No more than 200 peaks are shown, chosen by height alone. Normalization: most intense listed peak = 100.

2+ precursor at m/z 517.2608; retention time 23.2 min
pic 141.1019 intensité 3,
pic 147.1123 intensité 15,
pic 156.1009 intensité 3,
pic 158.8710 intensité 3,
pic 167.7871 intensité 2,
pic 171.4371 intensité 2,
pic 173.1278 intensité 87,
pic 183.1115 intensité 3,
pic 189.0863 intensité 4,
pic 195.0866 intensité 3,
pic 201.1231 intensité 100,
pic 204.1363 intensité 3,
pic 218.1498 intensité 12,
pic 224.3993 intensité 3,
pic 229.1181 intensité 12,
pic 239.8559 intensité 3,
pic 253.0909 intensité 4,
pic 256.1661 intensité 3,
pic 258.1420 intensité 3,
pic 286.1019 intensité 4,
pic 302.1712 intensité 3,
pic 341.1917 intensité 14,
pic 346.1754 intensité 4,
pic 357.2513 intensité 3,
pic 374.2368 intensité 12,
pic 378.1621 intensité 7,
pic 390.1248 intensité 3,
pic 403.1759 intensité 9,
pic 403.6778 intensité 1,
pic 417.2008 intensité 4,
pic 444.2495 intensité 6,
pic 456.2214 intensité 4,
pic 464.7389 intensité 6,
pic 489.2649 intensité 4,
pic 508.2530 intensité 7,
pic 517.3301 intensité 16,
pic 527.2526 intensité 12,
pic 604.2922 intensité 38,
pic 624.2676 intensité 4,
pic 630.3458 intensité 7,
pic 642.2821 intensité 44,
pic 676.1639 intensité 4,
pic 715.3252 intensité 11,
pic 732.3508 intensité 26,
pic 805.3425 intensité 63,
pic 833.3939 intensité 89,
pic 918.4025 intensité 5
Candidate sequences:
1. SLTQDDGVAK (very high, 99%)
Molecular formula: C42H72N12O18
Monoisotopic mass: 1032.5088 Da
Cleavages seen: 7 of 9
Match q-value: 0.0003
Neutral mass: 1032.507 Da
Cleavage: one end was not made by the enzyme
Matched peaks: 147.11 y_1; 173.13 a_2; 183.11 b_2-H2O; 201.12 b_2; 218.15 y_2; 302.17 b_3; 374.24 y_4; 417.20 y_8++; 464.74 y_9-H2O++; 489.26 y_5; 508.25 prec-H2O++; 604.29 y_6; 715.33 y_7-NH3; 732.35 y_7; 833.39 y_8

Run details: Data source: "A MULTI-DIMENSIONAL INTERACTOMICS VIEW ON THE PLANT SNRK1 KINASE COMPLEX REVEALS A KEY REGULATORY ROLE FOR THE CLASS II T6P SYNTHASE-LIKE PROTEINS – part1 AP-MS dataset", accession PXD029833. Organism(s): Arabidopsis thaliana. The enzyme used for digestion was trypsin.